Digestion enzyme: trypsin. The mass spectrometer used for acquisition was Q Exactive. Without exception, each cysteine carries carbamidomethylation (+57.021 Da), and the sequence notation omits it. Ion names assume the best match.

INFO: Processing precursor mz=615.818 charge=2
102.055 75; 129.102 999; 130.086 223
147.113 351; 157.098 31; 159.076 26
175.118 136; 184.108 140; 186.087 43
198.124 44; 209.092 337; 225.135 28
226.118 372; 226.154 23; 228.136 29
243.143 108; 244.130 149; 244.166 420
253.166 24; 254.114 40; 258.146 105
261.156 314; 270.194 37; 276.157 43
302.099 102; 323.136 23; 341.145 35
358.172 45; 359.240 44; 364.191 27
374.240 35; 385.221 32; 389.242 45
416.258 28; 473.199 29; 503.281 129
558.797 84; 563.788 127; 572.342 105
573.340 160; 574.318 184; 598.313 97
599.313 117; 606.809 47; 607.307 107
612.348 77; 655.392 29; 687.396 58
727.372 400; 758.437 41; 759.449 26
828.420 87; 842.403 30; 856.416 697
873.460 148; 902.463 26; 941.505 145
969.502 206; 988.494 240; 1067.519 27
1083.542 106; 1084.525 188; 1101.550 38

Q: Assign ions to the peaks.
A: 102.055 = imm. E; 129.102 = y1-18; 130.086 = y1-17; 147.113 = y1; 225.135 = b2-18; 226.118 = b2-17; 243.143 = b2; 258.146 = y2-18; 276.157 = y2; 302.099 = internal-DDA; 341.145 = b3-17; 358.172 = b3; 389.242 = y3; 473.199 = b4; 503.281 = y4; 558.797 = y10^2; 574.318 = y5; 606.809 = precursor-18^2; 607.307 = precursor-17^2; 687.396 = y6; 758.437 = y7; 842.403 = b8; 873.460 = y8; 988.494 = y9; 1084.525 = b10

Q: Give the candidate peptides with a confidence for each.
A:
* NKDDAIANLEK, near certain, 99%

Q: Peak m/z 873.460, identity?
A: The signal at m/z 873.460 corresponds to y8, namely the last 8 residues (DAIANLEK), charge 1+.

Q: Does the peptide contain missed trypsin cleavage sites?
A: Count: 1. Location: after K2.

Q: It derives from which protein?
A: Uncharacterized protein (SHCRBa_184_K13_R_80, A0A059Q280, Saccharum hybrid), residues 81 to 91.

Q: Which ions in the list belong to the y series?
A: y1, y2, y3, y4, y5, y6, y7, y8, y9 and y10.